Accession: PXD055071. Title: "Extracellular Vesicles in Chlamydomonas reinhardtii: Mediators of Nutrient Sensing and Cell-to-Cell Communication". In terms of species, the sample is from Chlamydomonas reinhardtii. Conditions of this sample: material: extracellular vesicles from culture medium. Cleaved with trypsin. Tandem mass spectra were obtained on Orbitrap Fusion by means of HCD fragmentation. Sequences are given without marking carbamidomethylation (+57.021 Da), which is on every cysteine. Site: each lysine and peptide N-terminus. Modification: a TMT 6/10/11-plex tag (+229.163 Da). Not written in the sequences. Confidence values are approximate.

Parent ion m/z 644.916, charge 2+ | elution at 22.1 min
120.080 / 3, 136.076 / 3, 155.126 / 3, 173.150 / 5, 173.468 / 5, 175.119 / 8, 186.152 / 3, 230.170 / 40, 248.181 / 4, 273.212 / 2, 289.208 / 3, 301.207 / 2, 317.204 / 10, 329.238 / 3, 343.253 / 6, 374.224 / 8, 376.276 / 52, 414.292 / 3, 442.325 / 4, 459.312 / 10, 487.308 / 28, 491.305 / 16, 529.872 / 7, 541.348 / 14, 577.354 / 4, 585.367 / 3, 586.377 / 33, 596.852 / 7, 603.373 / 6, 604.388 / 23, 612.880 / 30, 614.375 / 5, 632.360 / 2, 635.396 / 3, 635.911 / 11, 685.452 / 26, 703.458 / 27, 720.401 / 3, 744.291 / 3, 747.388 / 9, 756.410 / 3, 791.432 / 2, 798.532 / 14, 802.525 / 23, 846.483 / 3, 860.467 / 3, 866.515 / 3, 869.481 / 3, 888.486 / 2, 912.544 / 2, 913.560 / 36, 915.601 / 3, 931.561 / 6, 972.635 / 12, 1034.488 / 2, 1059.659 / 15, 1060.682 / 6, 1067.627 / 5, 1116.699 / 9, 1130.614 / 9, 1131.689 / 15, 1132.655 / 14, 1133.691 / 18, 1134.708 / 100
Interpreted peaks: 376.276 y1, 491.305 y2, 604.388 y3, 703.458 y4, 802.525 y5, 915.601 y6, 972.635 y7, 317.204 b1, 374.224 b2, 487.308 b3, 586.377 b4, 685.452 b5, 798.532 b6, 913.560 b7, 289.208 a1, 459.312 a3, 635.911 precursor-H2O(2+), 230.170 cleaved tag
Candidates:
* SGIVVIDK 99%
Calculated monoisotopic mass: 1287.8168 Da; Explained intensity: 50%; Backbone bonds with an ion: 7 of 7; Source protein: Glucose-1-phosphate adenylyltransferase (CHLRE_13g567950v5, A0A2K3CZF3); Location: 495-502; Taxon: Chlamydomonas reinhardtii; Stretches of unproven order: none